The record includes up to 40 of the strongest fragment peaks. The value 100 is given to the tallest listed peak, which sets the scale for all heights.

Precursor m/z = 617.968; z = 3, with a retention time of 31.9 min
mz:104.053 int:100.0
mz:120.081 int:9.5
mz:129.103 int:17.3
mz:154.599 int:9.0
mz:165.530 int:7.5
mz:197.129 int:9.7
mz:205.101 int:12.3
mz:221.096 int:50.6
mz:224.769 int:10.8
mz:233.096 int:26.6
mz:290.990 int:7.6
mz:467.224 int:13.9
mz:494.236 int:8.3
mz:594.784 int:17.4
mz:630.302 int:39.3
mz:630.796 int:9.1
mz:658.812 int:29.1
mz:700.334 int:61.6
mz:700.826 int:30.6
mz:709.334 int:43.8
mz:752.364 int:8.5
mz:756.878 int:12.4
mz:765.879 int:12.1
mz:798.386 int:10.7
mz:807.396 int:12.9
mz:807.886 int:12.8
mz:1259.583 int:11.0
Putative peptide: KYGPHGVGFGMGAGTLTMA [high]
Chemical formula: C82H126N22O23S2
Share of listed intensity explained: 83%
Cleavages seen: 7 of 18
Precursor neutral mass: 1850.882 Da
Residues whose order the peaks leave open: K1-G3, P4-G12, M18-A19
Fragment assignments: 104.053 (immonium M); 700.334 (b15-H2O++); 221.096 (y2); 709.334 (b15++); 630.302 (b13++); 700.826 (b15-NH3++); 658.812 (b14++); 233.096 (TM internal); 594.784 (b12++); 807.396 (b17-H2O++); 807.886 (b17-NH3++); 756.878 (b16-H2O++); 205.101 (TM-CO internal); 765.879 (b16++); 1259.583 (b13); 120.081 (immonium F); 752.364 (y16++)

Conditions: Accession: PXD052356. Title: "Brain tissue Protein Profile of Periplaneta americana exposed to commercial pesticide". Species of origin: Periplaneta americana. Recorded for this sample: material: brain tissue; treatment: commercial pesticide (Laxman Rekha). Proteins were subjected to digestion with trypsin. Instrument = Q Exactive; fragmentation = HCD.